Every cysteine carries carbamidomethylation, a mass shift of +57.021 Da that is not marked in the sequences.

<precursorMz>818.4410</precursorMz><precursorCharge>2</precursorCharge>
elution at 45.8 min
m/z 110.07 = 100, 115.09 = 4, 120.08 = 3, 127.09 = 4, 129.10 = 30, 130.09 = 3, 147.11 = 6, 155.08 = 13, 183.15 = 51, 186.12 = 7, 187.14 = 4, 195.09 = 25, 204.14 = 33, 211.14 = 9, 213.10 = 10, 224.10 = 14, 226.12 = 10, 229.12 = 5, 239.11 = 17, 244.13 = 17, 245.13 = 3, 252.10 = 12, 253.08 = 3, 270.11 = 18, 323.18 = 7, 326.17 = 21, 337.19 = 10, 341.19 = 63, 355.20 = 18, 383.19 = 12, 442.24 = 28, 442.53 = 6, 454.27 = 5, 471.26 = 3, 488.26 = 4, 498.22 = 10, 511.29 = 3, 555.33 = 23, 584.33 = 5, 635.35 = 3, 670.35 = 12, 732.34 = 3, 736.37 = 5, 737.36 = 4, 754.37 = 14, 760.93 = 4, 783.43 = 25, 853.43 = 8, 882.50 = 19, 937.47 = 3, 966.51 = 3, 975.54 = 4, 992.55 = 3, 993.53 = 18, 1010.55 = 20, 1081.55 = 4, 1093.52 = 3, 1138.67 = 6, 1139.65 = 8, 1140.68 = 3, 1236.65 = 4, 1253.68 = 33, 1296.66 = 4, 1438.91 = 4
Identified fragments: y1 +K at 147.11 | y2 +G at 204.14 | y3 +H at 341.19 | y4 +T at 442.24 | y5 +L at 555.33 | y6 +D at 670.35 | y7 +L at 783.43 | y8 +V at 882.50 | y9 +Q at 1010.55 | y10 +K at 1138.67 | y11 +D at 1253.68 | y14++ +GPI at 760.93 | b3 +N(deam)GP at 270.11 | b4 +I at 383.19 | b5 +D at 498.22 | b7 +KQ at 754.37 | b8 +V at 853.43 | b10 +LD at 1081.55 | y1-H2O at 129.10 | y1-NH3 at 130.09 | y2-H2O at 186.12 | y3-H2O at 323.18 | y9-H2O at 992.55 | y9-NH3 at 993.53 | y11-NH3 at 1236.65 | b3-H2O at 252.10 | b3-NH3 at 253.08 | b7-H2O at 736.37 | a4 at 355.20 | int(GP-CO) at 127.09 | int(GP) at 155.08 | int(PI-CO) at 183.15 | int(HG) at 195.09 | int(PI) at 211.14 | int(ID) at 229.12 | int(TH) at 239.11 | int(DK) at 244.13 | int(PID) at 326.17 | int(PIDK) at 454.27 | int(DKQV) at 471.26
Proposed peptide: N(deam)GPIDKQVLDLTHGK - very high
PTMs: deamidation on N1; Precursor error: +2.8 ppm; Cleavages seen: 13 of 14; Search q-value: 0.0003; Order not fixed by the main ion series: G2-P3

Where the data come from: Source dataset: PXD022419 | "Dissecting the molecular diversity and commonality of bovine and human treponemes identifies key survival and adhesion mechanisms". Conditions of this sample: material: cell pellet. The digestion used trypsin. These spectra were measured on Q Exactive.